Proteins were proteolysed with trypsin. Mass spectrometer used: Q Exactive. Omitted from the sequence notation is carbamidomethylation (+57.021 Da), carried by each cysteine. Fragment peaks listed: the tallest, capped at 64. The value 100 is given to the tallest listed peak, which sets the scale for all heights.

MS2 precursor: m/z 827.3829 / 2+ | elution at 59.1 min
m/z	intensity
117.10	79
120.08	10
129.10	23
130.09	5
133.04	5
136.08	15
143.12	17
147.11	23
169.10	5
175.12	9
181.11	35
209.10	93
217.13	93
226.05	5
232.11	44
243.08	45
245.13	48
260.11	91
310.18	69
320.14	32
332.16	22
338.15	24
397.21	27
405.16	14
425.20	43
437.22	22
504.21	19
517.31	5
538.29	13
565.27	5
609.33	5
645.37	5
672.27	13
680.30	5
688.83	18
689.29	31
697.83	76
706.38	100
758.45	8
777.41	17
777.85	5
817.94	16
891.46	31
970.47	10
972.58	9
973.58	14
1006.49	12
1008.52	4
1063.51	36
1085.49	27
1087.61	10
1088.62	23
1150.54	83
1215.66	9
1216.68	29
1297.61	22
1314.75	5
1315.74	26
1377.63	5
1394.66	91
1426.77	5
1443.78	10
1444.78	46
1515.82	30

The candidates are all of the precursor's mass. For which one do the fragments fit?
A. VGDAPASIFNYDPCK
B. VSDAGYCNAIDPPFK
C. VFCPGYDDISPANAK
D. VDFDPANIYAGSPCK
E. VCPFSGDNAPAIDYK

E; VCPFSGDNAPAIDYK.

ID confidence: 99%
Ions assigned:
F immonium: 120.08
y1-H2O: 129.10
y1-NH3: 130.09
C(cam) immonium: 133.04
Y immonium: 136.08
y1: 147.11
int. AP: 169.10
int. PF-CO: 217.13
a2: 232.11
int. PF: 245.13
b2: 260.11
y2: 310.18
int. PFS: 332.16
int. PAID: 397.21
int. CPF: 405.16
y3: 425.20
int. PFSGD: 504.21
y4: 538.29
y5: 609.33
y13-H2O^2+: 688.83
y13^2+: 697.83
y6: 706.38
y7: 777.41
y14^2+: 777.85
y8: 891.46
y9: 1006.49
y10: 1063.51
y11: 1150.54
y12: 1297.61
y13-NH3: 1377.63
y13: 1394.66
Looks chimeric with: HAEVQDTLLQLQTR, charge 2, m/z 826.44; its peaks: y1 175.12, b2 209.10, b3 338.15, b4 437.22, y4 517.31, b5 565.27, y5 645.37, b6 680.30, y6 758.45, y8 972.58, y9 1087.61, y12 1443.78